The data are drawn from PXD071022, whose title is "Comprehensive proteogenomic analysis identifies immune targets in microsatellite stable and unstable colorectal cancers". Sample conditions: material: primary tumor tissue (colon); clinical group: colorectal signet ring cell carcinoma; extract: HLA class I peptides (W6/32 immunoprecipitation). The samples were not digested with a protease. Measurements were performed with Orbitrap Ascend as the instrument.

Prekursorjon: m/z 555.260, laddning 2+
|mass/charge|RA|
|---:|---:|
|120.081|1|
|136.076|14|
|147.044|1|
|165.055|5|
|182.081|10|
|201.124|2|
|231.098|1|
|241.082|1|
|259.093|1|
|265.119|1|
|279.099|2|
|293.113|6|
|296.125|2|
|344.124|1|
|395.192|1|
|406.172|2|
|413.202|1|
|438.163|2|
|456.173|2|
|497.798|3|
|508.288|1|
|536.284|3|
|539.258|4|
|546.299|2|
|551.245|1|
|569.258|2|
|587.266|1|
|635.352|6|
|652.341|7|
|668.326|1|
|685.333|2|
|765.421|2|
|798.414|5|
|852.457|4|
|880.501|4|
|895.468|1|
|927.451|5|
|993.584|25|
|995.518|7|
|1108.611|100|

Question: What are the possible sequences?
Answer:
1. EENTLVQNY (prob. 99%)

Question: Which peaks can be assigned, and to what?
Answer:
182.081 y1
296.125 y2
259.093 b2
587.266 b5
279.099 y2-NH3
406.172 y3-H2O
241.082 b2-H2O
456.173 b4-H2O
569.258 b5-H2O
668.326 b6-H2O
231.098 a2
136.076 imm(Y)
Likely co-fragmented peptide: LEHGVVYEY (2+), giving b5 536.284, b6 635.352, b7 798.414, b8 927.451